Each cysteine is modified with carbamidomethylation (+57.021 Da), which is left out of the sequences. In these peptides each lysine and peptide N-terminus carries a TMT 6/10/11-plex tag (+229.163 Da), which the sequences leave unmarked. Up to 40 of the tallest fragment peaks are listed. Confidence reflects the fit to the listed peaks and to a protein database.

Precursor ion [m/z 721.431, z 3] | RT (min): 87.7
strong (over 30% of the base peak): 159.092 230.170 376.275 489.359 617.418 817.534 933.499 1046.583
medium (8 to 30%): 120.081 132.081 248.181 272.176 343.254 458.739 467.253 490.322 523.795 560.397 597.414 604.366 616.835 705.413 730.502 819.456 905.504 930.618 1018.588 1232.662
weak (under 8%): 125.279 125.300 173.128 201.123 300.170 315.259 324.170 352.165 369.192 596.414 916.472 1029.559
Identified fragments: immonium F = 120.08, immonium W = 159.09, int. IS-28 = 173.13, int. IS = 201.12, tag ion = 230.17, int. LW-28 = 272.18, int. LW = 300.17, a1 = 315.26, b1 = 343.25, y1 = 376.28, y2 = 489.36, b2 = 490.32, y3 = 560.40, b3 = 604.37, y4 = 617.42, b4 = 705.41, y5 = 730.50, y6 = 817.53, b5 = 819.46, a6 = 905.50, b6-17 = 916.47, y7 = 930.62, b6 = 933.50, a7 = 1018.59, b7-17 = 1029.56, b7 = 1046.58, b8 = 1232.66
Rank 1: IFNTNNLWISLGAIK
Match confidence: almost certain, 99%
Next best: none in contention
Calculated monoisotopic mass: 2161.2665 Da
Matched intensity: 83%
Backbone bonds with an ion: 14 of 14
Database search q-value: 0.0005
Protein: UTP--glucose-1-phosphate uridylyltransferase (UGP2, A0A8C4ZC28)
Stretches of unproven order: none

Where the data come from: The analysed material came from Gadus morhua. Juvenile male Atlantic cod were injected with the Ppar agonists WY-14,643 or GW501516 at low and high dose, or with solvent control. Liver proteomics with TMT 10-plex labelling was used to study effects on lipid metabolism. Conditions of this sample: material: liver. Digestion was done with trypsin. Measured on Q Exactive (HCD).